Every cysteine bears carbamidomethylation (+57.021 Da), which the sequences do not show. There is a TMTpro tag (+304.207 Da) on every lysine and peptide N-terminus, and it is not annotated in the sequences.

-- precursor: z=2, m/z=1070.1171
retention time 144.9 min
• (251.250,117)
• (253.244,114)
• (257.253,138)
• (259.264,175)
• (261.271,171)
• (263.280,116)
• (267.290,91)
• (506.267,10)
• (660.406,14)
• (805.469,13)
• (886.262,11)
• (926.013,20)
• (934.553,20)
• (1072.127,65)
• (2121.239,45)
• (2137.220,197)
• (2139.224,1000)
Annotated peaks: {"2139.22": "parent"}
ID: DLEPVLSVGVFNNK
How sure: 60%
Precursor neutral mass: 2138.220 Da

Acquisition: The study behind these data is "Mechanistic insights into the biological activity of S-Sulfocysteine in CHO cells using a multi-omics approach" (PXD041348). The origin of the sample is Cricetulus griseus. The proteins underwent trypsin digestion. Instrument | timsTOF Pro.